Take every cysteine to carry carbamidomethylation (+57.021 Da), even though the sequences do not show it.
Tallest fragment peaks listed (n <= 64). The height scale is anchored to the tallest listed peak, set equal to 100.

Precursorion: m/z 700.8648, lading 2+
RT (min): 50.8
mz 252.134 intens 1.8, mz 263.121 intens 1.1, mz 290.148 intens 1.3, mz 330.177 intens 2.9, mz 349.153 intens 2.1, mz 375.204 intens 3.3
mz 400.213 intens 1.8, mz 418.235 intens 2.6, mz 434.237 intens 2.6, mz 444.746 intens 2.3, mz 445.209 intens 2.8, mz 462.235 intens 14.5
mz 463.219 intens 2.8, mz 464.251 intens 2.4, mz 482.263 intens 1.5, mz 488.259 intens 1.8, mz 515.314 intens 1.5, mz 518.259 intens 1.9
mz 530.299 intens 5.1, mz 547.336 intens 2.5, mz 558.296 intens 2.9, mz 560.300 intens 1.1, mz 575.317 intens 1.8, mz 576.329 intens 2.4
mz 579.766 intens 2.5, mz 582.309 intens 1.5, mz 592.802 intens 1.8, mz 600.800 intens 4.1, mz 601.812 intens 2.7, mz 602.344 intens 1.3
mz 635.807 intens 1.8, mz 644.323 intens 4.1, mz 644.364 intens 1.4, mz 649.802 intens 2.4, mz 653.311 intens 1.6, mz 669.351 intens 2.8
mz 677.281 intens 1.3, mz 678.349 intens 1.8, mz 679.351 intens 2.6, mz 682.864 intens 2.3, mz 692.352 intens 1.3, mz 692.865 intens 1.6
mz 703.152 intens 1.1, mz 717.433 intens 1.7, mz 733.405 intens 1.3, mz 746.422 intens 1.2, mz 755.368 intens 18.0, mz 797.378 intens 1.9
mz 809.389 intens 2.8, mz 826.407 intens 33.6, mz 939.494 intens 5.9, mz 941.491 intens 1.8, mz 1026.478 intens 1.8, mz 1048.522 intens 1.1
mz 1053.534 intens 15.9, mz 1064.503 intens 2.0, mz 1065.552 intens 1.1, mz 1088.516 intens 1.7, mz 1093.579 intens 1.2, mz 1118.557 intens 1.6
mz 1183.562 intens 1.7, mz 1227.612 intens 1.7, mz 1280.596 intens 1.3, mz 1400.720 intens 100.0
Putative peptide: LSFNIASSYKDR (99%)
PTMs: none; Theoretical neutral mass: 1399.7096 Da; Precursor mass error: +3.9 ppm; Share of listed intensity explained: 75%; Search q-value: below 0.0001; Source protein: Long-chain fatty acid transport protein (SAMN05444388_102519, A0A1M5JH20); Species: Flavobacterium johnsoniae
Fragment ions:
mz 252.134 intens 1.8 [?], mz 263.121 intens 1.1 [?], mz 290.148 intens 1.3 [y2], mz 330.177 intens 2.9 [b3-18], mz 349.153 intens 2.1 [int. SFN], mz 375.204 intens 3.3 [int. FNI]
mz 400.213 intens 1.8 [?], mz 418.235 intens 2.6 [y3], mz 434.237 intens 2.6 [a4], mz 444.746 intens 2.3 [?], mz 445.209 intens 2.8 [b4-17], mz 462.235 intens 14.5 [b4]
mz 463.219 intens 2.8 [?], mz 464.251 intens 2.4 [?], mz 482.263 intens 1.5 [?], mz 488.259 intens 1.8 [?], mz 515.314 intens 1.5 [?], mz 518.259 intens 1.9 [y9-18(2+)]
mz 530.299 intens 5.1 [?], mz 547.336 intens 2.5 [?], mz 558.296 intens 2.9 [b5-17], mz 560.300 intens 1.1 [?], mz 575.317 intens 1.8 [b5], mz 576.329 intens 2.4 [?]
mz 579.766 intens 2.5 [?], mz 582.309 intens 1.5 [?], mz 592.802 intens 1.8 [?], mz 600.800 intens 4.1 [y10(2+)], mz 601.812 intens 2.7 [?], mz 602.344 intens 1.3 [?]
mz 635.807 intens 1.8 [y11-17(2+)], mz 644.323 intens 4.1 [y11(2+)], mz 644.364 intens 1.4 [?], mz 649.802 intens 2.4 [?], mz 653.311 intens 1.6 [?], mz 669.351 intens 2.8 [?]
mz 677.281 intens 1.3 [?], mz 678.349 intens 1.8 [?], mz 679.351 intens 2.6 [?], mz 682.864 intens 2.3 [?], mz 692.352 intens 1.3 [precursor-17(2+)], mz 692.865 intens 1.6 [?]
mz 703.152 intens 1.1 [?], mz 717.433 intens 1.7 [?], mz 733.405 intens 1.3 [?], mz 746.422 intens 1.2 [?], mz 755.368 intens 18.0 [y6], mz 797.378 intens 1.9 [?]
mz 809.389 intens 2.8 [y7-17], mz 826.407 intens 33.6 [y7], mz 939.494 intens 5.9 [y8], mz 941.491 intens 1.8 [?], mz 1026.478 intens 1.8 [?], mz 1048.522 intens 1.1 [?]
mz 1053.534 intens 15.9 [y9], mz 1064.503 intens 2.0 [?], mz 1065.552 intens 1.1 [?], mz 1088.516 intens 1.7 [?], mz 1093.579 intens 1.2 [b10-18], mz 1118.557 intens 1.6 [?]
mz 1183.562 intens 1.7 [y10-17], mz 1227.612 intens 1.7 [?], mz 1280.596 intens 1.3 [?], mz 1400.720 intens 100.0 [precursor]

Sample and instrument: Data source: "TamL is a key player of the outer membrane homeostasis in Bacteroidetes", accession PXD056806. The sample derives from Flavobacterium johnsoniae. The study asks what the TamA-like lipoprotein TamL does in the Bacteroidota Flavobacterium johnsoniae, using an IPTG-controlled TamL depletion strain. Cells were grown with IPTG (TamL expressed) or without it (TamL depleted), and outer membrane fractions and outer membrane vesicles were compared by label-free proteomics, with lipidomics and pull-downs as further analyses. Peptides were generated by digestion with trypsin. The instrument in this experiment was timsTOF Pro.